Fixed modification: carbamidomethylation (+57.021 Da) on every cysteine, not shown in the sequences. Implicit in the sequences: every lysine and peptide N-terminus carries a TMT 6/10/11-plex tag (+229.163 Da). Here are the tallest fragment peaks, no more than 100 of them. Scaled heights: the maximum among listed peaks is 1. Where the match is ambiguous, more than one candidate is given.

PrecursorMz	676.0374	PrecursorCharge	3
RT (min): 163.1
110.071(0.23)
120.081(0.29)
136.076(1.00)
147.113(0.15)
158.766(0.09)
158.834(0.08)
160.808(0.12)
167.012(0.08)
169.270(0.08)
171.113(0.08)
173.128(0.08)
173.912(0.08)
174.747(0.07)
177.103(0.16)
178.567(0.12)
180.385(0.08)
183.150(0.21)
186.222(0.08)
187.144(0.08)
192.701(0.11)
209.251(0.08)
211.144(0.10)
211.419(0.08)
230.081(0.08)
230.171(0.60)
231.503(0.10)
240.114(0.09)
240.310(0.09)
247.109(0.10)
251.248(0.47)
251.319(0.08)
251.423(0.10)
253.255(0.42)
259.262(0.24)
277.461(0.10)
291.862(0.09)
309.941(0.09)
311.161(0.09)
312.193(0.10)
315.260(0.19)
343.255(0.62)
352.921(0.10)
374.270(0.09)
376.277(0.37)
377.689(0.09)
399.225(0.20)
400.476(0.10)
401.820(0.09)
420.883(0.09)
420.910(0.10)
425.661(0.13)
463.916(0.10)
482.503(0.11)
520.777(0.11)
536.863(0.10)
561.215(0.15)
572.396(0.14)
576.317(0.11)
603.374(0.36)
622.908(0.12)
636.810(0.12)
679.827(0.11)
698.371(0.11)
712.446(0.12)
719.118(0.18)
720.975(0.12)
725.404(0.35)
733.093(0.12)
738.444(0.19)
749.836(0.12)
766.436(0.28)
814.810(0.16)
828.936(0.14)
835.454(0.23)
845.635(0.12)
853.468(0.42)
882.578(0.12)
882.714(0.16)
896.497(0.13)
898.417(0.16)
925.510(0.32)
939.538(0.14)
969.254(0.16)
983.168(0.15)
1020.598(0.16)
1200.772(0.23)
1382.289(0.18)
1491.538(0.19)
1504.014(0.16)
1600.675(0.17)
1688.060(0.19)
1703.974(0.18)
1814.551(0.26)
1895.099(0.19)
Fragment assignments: 376.277: y1, 725.404: y4, 939.538: y6, 343.255: b1, 603.374: b3, 766.436: b4, 853.468: b5, 835.454: b5-H2O, 315.260: a1, 738.444: a4, 120.081: imm. F, 136.076: imm. Y, 230.171: cleaved tag
Best candidate: IPYYSAYTLSFDK
Estimated confidence: 0.99
Modifications: only the fixed ones
Error: +1.9 ppm
Explained intensity: 31%
Backbone bonds with an ion: 7 of 12
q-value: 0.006
Species: Mytilus galloprovincialis

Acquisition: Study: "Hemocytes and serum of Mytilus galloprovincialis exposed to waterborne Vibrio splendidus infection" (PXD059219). Biological source: Mytilus galloprovincialis. Sample conditions: run type: fraction series; material: hemocytes; tmt mix: 5 control and 5 Vibrio splendidus infected pools; fraction: high pH fraction 7. The protein sample was treated with trypsin for digestion. Instrument = LTQ Orbitrap Elite.